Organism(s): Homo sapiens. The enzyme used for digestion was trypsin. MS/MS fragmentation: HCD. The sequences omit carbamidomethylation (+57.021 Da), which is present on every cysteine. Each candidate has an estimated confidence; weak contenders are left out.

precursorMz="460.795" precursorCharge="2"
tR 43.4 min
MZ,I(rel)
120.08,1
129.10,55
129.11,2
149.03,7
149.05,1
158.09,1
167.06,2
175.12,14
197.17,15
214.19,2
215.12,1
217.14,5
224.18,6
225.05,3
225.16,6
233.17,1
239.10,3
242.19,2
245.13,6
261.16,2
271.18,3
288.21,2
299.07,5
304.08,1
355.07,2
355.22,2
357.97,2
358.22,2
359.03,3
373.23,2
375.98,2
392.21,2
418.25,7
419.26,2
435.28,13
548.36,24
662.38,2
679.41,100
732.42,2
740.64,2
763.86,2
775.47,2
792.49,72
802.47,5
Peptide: KLMIFLR
Chance of being right: 99%
Modifications: none | Calculated mass: 919.5677 Da | Intensity explained: 70% | Cleavages seen: 6 of 6 | Taxon: Homo sapiens | Order taken from the database: none
Interpreted peaks: 679.41 = y5 | 792.49 = y6 | 548.36 = y4 | 175.12 = y1 | 435.28 = y3 | 418.25 = y3-NH3 | 224.18 = b2-H2O | 225.16 = b2-NH3 | 245.13 = internal LM | 217.14 = internal LM-CO | 271.18 = y2-NH3 | 242.19 = b2 | 129.11 = immonium R | 288.21 = y2 | 355.22 = b3-H2O | 214.19 = a2 | 662.38 = y5-NH3 | 775.47 = y6-NH3 | 261.16 = internal IF | 373.23 = b3 | 358.22 = internal LMI | 120.08 = immonium F | 233.17 = internal IF-CO | 158.09 = y1-NH3